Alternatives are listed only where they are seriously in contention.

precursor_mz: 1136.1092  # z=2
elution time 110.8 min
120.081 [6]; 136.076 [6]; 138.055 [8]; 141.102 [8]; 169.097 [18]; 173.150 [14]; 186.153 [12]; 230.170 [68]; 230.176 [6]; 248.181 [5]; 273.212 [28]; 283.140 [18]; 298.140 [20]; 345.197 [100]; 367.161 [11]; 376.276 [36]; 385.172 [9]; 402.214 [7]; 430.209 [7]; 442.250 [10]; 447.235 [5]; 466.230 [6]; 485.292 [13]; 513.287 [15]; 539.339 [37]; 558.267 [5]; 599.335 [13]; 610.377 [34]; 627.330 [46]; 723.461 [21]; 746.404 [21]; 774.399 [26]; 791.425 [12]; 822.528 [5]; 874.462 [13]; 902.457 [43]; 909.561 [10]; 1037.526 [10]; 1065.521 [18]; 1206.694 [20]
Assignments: 376.276 = y1, 539.339 = y2, 610.377 = y3, 723.461 = y4, 822.528 = y5, 909.561 = y6, 1206.694 = y9, 345.197 = b1, 442.250 = b2, 513.287 = b3, 627.330 = b4, 774.399 = b5, 902.457 = b6, 1065.521 = b7, 485.292 = a3, 599.335 = a4, 746.404 = a5, 874.462 = a6, 1037.526 = a7, 141.102 = int(PA-CO), 169.097 = int(PA), 283.140 = int(PAN), 298.140 = int(PAE), 385.172 = int(PAES), 430.209 = int(PANF), 558.267 = int(PANFQ), 120.081 = Imm-F, 136.076 = Imm-Y, 230.170 = cleaved tag
Assignment: (+229.16)-DPANFQYPAESVLAYK(+229.16) (prob. 0.99)
Modified residues: a TMT 6/10/11-plex tag on the N-terminus and a TMT 6/10/11-plex tag on K16; Formula: C100[13C]8H161N21[15N]2O30; Calculated monoisotopic mass: 2270.1989 Da; Explained intensity: 85%; Bonds covered: 13 of 15; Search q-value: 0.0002; Taxon: Homo sapiens; Precursor neutral mass: 2270.204 Da; Order not fixed by the main ion series: P8-E10

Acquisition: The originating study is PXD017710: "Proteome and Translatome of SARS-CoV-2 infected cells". Organism(s): Homo sapiens. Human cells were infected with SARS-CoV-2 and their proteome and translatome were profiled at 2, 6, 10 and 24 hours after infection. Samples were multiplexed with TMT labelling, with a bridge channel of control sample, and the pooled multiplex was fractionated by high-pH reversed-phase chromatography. The peptides come from proteins digested with trypsin. Instrument = Q Exactive HF; fragmentation = HCD.